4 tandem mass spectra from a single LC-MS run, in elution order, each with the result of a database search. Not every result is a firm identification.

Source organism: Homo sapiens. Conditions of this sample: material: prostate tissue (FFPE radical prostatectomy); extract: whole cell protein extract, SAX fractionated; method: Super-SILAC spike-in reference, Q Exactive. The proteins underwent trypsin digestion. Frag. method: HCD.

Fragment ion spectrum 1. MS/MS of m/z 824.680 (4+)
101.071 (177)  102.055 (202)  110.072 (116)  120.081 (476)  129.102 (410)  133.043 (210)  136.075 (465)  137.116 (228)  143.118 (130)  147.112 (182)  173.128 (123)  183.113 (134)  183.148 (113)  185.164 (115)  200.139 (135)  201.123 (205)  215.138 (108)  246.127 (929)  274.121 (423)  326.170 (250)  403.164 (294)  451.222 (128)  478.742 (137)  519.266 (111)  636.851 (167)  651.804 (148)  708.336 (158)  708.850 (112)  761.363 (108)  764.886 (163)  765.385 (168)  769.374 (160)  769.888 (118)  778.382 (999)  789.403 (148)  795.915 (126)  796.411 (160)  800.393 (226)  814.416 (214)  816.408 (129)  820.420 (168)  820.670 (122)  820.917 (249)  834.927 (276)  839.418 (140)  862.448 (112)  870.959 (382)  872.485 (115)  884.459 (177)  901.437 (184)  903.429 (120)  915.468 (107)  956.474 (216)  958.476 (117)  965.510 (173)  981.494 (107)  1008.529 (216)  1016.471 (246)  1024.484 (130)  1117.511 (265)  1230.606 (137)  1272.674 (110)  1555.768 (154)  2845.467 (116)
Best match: C[+57.0215]LEN[+0.9840]GNLKEKDILVLPLDLTDTGSHEAATK
Probability: 75%
Lower-ranked matches: C[+57.0215]LENGN[+0.9840]LKEKDILVLPLDLTDTGSHEAATK, probability 15%
The fragments leave the site open.
Protein: Dehydrogenase/reductase SDR family member 7 (DHRS7, Q9Y394)
Protein positions: 94-123
Organism: Homo sapiens
Assignments for the leading candidate: {"147.112": "y1", "800.393": "y8", "901.437": "y9", "451.222": "y9^2", "1016.471": "y10", "1117.511": "y11", "1230.606": "y12", "1555.768": "y15", "778.382": "y15^2", "834.927": "y16^2", "884.459": "y17^2", "274.121": "b2", "403.164": "b3", "651.804": "b11^2", "708.336": "b12^2", "764.886": "b13^2", "814.416": "b14^2", "870.959": "b15^2", "129.102": "y1-18", "769.374": "y15-18^2", "862.448": "b15-17^2", "133.043": "a1", "246.127": "a2", "820.420": "precursor-17^4", "215.138": "LT internal", "326.170": "PLD internal", "102.055": "imm. E", "110.072": "imm. H", "765.385": "b13^2 iso1", "820.670": "precursor-17^4 iso1", "820.917": "precursor-17^4 iso2"}

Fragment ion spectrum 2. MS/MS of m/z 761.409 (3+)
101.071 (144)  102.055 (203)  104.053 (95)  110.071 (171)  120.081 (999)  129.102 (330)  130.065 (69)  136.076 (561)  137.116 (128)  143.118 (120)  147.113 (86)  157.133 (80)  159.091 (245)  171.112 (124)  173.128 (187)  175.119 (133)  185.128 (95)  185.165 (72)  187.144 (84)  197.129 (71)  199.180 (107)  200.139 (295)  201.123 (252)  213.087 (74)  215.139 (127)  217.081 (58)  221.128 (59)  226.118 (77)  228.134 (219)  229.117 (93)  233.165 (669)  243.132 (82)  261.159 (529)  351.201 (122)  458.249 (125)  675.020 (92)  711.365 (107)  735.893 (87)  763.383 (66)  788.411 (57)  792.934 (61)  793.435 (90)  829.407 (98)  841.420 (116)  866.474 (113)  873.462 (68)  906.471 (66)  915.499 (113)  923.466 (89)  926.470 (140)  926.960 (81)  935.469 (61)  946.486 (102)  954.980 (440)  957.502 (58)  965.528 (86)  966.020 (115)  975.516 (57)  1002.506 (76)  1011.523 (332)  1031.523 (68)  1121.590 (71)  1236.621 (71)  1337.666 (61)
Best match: LFIGGLN[+0.9840]TETNEKALETVFGK
Probability: 70%
Lower-ranked matches: LFIGGLNTETN[+0.9840]EKALETVFGK, probability 20%
The fragments leave the site open.
Protein: RNA binding motif protein, X-linked-like-1 (RBMXL1, Q96E39)
Protein positions: 10-30
Organism: Homo sapiens
Assignments for the leading candidate: {"147.113": "y1", "351.201": "y3", "841.420": "y15^2", "926.470": "y17^2", "954.980": "y18^2", "1011.523": "y19^2", "261.159": "b2", "946.486": "b9", "129.102": "y1-18", "957.502": "b18-18^2", "1031.523": "b19-17^2", "233.165": "a2", "228.134": "IGG internal", "102.055": "imm. E", "120.081": "imm. F"}

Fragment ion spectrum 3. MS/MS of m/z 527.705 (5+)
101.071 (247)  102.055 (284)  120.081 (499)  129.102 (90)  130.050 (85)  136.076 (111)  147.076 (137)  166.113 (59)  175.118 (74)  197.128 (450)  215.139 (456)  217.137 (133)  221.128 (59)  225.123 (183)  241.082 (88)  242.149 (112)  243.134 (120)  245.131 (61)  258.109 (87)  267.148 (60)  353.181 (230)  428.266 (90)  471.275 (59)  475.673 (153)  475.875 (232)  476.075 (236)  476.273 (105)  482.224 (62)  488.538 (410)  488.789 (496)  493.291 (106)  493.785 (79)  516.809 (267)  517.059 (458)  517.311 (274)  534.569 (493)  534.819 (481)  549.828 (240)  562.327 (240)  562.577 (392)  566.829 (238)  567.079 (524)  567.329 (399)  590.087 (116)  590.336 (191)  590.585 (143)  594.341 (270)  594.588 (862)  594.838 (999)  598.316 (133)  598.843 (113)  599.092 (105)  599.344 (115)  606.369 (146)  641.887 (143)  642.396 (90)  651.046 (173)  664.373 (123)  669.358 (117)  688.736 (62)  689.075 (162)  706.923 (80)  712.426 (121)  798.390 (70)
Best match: ELQEALGARAALEALLGRLQAERR
Probability: 90%
Lower-ranked matches: n/a
Protein: Synemin (SYNM, O15061)
Protein positions: 119-142
Organism: Homo sapiens
Assignments: {"175.118": "y1", "166.113": "y2^2", "493.291": "y8^2", "549.828": "y9^2", "606.369": "y10^2", "641.887": "y11^2", "428.266": "y11^3", "471.275": "y12^3", "651.046": "y18^3", "688.736": "y19^3", "712.426": "y20^3", "243.134": "b2", "225.123": "b2-18", "353.181": "b3-18", "482.224": "b4-18", "102.055": "a1", "215.139": "a2", "101.071": "imm. Q"}

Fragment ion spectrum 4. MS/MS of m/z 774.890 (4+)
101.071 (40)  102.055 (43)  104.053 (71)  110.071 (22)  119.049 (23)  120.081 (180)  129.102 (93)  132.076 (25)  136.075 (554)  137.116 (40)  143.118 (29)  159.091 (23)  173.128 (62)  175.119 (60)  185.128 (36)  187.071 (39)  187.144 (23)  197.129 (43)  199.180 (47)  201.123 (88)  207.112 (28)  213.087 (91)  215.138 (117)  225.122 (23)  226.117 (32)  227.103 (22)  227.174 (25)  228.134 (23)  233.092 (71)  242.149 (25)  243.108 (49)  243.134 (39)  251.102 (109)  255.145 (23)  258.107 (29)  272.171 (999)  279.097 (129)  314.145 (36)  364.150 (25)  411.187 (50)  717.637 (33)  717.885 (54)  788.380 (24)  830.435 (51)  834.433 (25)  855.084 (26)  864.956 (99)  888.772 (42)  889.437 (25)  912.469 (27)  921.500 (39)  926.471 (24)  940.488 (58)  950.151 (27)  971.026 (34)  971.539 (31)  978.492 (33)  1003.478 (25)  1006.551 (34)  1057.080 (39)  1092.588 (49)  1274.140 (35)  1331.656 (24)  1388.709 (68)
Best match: YDTDFYILDKYPLAVRPFYTMPDPR
Probability: 60%
Lower-ranked matches: n/a
Assignments: {"175.119": "y1", "272.171": "y2", "830.435": "y14^2", "978.492": "y24^3", "279.097": "b2", "255.145": "y2-17", "251.102": "a2", "185.128": "LA internal", "199.180": "IL-28 internal", "213.087": "PD internal", "227.174": "IL internal", "364.150": "TDF internal", "104.053": "imm. M", "120.081": "imm. F", "136.075": "imm. Y"}